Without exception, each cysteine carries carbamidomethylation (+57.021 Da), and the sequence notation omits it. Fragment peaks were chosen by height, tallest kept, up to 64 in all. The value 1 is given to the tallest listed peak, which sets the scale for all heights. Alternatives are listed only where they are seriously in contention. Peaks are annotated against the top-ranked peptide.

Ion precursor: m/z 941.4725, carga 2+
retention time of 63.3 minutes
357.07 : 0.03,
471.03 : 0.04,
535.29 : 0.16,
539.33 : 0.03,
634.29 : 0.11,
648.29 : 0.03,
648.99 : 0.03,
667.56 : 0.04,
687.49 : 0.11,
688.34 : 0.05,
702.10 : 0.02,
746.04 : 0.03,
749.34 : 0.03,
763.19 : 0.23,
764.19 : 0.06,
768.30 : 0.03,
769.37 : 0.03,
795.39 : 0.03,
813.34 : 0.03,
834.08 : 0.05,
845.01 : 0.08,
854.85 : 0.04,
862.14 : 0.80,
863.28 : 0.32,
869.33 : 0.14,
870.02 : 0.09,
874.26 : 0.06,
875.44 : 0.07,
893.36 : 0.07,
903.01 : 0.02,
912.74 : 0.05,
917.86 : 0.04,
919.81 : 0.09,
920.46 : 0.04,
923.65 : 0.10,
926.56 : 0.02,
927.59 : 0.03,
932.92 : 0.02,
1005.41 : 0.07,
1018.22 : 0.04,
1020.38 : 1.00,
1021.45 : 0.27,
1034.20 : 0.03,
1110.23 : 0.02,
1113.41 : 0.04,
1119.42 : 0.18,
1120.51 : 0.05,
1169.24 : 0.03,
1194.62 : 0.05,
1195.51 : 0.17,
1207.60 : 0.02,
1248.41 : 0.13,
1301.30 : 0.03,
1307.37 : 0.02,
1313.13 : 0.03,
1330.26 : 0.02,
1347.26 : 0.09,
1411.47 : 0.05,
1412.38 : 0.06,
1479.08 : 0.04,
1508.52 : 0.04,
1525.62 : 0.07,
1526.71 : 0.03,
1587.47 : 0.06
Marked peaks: 535.29 [y_4]; 648.29 [y_5 +L]; 795.39 [y_6 +F]; 1020.38 [y_8 +PQ]; 1119.42 [y_9 +V]; 1248.41 [y_10 +E]; 1411.47 [y_11 +Y]; 1525.62 [y_12 +N]; 869.33 [y_14^2 +LV]; 357.07 [b_3 +[Carbamyl]-TLV]; 471.03 [b_4 +N]; 634.29 [b_5 +Y]; 763.19 [b_6 +E]; 862.14 [b_7 +V]; 1508.52 [y_12-NH3]; 764.19 [b_6 iso1]; 863.28 [b_7 iso1]; 1021.45 [y_8 iso1]; 1120.51 [y_9 iso1]; 1526.71 [y_12 iso1]
Candidates:
- [Carbamyl]-TLVNYEVPQFLDCLK	90%
Modifications: carbamylation on the N-terminus
Molecular formula: C85H132N20O26S
Theoretical neutral mass: 1880.9342 Da
Intensity explained: 64%
Protein: Piwi-like protein 1 (Piwil1, Q9JMB7)
Location: 712-726
Species: Mus musculus
Observed mass: 1880.930 Da

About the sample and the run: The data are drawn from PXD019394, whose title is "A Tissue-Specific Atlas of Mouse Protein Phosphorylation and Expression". Species: Mus musculus. Conditions of this sample: run type: fraction series; material: testis; extract: phosphopeptides, SCX-IMAC enrichment; fraction: 2. Enzyme used for proteolysis: trypsin. The peptide ions were fragmented by CID; the mass spectrometer was LTQ Orbitrap. Expect fragment mass errors of up to 0.5 m/z.